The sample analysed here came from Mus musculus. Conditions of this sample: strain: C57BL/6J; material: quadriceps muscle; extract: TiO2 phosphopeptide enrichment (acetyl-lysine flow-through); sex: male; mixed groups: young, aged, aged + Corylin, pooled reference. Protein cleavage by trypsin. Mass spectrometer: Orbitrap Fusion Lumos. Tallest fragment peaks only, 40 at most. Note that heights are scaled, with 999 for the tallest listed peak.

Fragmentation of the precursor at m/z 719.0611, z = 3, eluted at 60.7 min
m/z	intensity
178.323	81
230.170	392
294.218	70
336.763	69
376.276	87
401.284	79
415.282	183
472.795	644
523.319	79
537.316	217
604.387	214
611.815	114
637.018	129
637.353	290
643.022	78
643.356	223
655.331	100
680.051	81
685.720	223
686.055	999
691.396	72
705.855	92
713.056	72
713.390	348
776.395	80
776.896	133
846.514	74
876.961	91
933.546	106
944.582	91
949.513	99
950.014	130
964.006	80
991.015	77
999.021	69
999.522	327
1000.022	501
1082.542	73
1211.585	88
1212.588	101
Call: (+229.16)-K(+229.16)LEDEC(+45.99)SELK(+100.02)K(+229.16), 90%
Precursor error: +4.4 ppm
Bonds covered: 8 of 10
Peak assignments:
tag ion 230.17
b1²⁺ 294.22
y1 376.28
b3²⁺ 415.28
b4²⁺ 472.80
b5²⁺ 537.32
y2 604.39
b6²⁺ 611.82
b7²⁺ 655.33
precursor-H2O³⁺ 713.06
precursor-NH3³⁺ 713.39
b9²⁺ 776.40
b9²⁺ isotope 776.90
y4 846.51
y5 933.55
b4 944.58
y6 1082.54
y7 1211.59
y7 isotope 1212.59